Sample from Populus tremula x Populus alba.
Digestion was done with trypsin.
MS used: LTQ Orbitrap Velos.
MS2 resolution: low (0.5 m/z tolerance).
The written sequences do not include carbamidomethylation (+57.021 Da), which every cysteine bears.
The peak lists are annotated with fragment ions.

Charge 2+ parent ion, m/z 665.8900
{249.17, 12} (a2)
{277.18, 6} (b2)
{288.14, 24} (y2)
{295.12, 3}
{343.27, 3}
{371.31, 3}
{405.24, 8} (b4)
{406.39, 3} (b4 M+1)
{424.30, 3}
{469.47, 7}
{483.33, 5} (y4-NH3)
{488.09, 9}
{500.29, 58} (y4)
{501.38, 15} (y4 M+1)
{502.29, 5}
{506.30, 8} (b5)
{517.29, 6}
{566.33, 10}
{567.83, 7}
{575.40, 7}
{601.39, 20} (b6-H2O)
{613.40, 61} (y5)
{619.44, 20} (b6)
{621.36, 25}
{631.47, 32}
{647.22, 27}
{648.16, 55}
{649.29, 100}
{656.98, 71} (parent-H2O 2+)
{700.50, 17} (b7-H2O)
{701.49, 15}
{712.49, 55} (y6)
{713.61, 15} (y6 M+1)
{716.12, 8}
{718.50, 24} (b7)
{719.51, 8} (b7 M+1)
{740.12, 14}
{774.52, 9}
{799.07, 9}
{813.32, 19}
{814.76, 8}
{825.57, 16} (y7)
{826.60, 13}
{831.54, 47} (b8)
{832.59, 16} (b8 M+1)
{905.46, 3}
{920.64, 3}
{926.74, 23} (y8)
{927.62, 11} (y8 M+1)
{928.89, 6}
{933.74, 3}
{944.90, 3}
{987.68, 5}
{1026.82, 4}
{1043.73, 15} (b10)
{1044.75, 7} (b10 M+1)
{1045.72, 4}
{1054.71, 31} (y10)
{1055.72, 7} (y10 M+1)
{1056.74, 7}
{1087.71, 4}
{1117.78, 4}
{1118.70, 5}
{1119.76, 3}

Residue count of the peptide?
Peptide length = 12 residues.

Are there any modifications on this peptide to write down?
No.

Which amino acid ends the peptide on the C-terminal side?
Arginine, symbol R.

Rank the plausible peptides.
YIGATLVLPDIR - 99%

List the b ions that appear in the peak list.
b2, b4, b5, b6, b7, b8 and b10.

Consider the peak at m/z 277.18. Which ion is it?
Peak at m/z 277.18, assigned b2: the first 2 residues (YI), charge 1+.